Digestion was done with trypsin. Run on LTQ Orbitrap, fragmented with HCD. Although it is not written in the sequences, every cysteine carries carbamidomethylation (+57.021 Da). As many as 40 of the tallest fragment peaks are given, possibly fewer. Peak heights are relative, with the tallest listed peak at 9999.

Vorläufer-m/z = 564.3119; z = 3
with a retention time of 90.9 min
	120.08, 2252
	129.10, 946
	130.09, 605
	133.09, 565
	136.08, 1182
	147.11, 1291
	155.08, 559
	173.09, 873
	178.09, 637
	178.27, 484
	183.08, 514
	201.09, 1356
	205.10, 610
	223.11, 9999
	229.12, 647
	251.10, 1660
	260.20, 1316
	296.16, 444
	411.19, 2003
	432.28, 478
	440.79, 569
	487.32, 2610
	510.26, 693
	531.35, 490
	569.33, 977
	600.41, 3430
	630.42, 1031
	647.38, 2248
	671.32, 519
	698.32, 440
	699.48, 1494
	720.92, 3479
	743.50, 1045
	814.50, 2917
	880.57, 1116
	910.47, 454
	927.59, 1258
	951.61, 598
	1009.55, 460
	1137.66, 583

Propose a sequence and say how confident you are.
SYFGVDAAHIVVATLK
Conf.: 99%

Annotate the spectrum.
223.11 a2; 720.92 y14 2+; 120.08 immonium F; 647.38 y13 2+; 251.10 b2; 260.20 y2; 147.11 y1; 136.08 immonium Y; 880.57 y8; 743.50 y7; 630.42 y6; 569.33 y11 2+; 129.10 y1-H2O; 173.09 internal-AT; 205.10 internal-FG; 130.09 y1-NH3; 951.61 y9; 1137.66 y11; 440.79 y8 2+; 155.08 internal-AT-H2O; 531.35 y5; 432.28 y4
Probably mixed in: EALDVLGAVLK, 2+, precursor 564.34. Ions: 201.09 b2; 487.32 y5; 600.41 y6; 699.48 y7; 814.50 y8; 927.59 y9